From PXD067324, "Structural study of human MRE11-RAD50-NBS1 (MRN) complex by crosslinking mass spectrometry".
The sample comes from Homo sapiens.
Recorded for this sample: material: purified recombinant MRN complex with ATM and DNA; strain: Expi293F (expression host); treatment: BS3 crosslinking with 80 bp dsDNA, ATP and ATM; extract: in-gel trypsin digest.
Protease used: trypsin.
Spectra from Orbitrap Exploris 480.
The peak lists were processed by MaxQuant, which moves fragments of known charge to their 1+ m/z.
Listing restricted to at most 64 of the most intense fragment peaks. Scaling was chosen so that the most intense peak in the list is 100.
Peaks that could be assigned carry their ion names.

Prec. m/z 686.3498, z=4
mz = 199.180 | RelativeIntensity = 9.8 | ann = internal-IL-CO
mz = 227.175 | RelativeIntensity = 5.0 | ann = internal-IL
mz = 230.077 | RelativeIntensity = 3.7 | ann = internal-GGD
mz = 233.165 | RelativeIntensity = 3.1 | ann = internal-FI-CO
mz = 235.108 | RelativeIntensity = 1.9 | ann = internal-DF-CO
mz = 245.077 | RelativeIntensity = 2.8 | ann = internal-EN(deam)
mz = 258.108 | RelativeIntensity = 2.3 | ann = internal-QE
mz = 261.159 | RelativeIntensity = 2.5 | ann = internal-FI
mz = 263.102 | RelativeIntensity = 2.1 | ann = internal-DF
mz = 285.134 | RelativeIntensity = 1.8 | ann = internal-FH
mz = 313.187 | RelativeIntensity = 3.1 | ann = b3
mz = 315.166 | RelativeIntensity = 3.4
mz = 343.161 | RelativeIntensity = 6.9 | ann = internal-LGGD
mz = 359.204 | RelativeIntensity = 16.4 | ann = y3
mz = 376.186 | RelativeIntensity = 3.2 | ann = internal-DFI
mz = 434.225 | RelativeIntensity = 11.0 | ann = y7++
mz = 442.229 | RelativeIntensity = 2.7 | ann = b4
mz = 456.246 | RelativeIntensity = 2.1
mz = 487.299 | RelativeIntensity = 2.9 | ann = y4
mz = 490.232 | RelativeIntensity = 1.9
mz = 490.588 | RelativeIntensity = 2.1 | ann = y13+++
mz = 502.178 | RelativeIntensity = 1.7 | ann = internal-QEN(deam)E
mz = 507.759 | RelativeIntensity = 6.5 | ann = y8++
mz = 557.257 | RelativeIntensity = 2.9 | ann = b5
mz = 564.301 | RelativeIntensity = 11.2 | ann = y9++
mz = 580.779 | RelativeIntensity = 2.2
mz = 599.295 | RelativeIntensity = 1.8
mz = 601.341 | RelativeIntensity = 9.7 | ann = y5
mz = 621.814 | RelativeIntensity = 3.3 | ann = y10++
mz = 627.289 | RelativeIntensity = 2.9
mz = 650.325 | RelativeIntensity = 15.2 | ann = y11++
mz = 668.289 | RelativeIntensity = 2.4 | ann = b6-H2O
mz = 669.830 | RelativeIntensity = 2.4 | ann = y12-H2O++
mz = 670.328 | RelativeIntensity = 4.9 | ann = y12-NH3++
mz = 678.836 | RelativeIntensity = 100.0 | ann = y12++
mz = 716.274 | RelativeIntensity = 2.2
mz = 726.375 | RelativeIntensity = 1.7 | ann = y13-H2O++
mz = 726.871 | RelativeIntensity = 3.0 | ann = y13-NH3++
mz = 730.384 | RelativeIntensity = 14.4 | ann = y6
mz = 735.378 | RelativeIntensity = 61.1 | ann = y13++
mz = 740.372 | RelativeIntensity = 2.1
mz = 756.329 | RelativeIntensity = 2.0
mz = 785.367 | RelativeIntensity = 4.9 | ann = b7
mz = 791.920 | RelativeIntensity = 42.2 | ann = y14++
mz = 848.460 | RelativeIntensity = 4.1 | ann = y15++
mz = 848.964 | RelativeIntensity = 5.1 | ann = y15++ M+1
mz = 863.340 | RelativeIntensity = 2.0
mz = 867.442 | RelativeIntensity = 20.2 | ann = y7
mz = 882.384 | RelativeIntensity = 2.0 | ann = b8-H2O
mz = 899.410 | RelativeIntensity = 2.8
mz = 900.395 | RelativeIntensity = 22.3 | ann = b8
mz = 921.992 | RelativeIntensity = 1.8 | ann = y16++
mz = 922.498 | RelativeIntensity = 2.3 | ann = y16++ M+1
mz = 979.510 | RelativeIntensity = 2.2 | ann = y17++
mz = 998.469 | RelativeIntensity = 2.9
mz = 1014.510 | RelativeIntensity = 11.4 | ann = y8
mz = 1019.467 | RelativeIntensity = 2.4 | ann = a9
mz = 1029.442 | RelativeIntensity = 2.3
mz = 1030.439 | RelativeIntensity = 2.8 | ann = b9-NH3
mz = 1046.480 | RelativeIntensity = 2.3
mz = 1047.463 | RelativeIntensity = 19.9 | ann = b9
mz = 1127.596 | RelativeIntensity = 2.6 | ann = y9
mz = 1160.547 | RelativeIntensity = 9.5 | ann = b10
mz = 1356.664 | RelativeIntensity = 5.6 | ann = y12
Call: LAQEN(deam)EVDFILLGGDLFHENKPSR (high)
Formula: C122H188N32O40
Monoisotopic mass: 2741.3661 Da
Bonds covered: 18 of 23
From protein: Double-strand break repair protein MRE11 (MRE11, P49959)
Species: Homo sapiens
Precursor neutral mass: 2741.370 Da
Order not shown by the fragments: L1-Q3, E6-V7, P22-R24